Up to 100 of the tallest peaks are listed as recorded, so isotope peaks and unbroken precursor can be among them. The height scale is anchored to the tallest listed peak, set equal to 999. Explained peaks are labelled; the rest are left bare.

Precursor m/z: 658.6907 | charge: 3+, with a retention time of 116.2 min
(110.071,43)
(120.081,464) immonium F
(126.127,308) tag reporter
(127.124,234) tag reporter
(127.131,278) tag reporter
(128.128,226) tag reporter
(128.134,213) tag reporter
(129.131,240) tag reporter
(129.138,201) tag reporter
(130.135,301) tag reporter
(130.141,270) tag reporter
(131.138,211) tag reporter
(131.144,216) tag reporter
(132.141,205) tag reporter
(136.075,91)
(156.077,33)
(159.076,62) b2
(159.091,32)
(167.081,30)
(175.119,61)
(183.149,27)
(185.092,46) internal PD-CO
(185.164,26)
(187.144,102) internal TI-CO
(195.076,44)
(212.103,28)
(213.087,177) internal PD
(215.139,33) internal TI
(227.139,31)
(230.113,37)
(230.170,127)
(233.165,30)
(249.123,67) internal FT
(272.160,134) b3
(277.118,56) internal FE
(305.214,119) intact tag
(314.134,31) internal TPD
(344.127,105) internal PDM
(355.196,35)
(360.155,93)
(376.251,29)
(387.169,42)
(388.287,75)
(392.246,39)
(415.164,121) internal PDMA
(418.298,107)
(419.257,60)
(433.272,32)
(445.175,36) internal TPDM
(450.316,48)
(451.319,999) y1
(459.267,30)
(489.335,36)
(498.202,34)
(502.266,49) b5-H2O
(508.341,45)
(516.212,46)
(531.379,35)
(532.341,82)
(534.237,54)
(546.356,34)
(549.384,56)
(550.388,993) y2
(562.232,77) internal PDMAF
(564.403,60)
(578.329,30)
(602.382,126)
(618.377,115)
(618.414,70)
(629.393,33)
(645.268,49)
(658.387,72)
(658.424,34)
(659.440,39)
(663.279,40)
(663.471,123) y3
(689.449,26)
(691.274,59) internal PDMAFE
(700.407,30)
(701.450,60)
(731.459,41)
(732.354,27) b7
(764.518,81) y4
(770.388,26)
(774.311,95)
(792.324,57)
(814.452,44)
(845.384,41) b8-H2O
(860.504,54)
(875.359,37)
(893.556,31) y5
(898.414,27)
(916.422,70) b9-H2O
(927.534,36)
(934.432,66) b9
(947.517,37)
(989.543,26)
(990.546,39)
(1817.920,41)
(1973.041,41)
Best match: TGLFTPDMAFETIVK(+304.21)
Estimated confidence: 99%
Mods: a TMTpro tag on K15
Chemical formula: C85[13C]7H145N17[15N]2O26S
Calculated mass: 1973.0504 Da
Precursor error: -0.1 ppm
Protein match: Dynamin-1 (Dnm1, P39053)
Position in protein: 400-414
Precursor neutral mass: 1973.050 Da
Residues the ladder does not order: T1-G2, F4-D7, M8-A9

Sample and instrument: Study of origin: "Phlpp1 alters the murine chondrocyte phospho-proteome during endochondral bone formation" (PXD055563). Derived from Mus musculus. The sample: material: chondrocytes; extract: total protein (unenriched); fraction: 04. Digest: trypsin. Acquired on Orbitrap Fusion Lumos.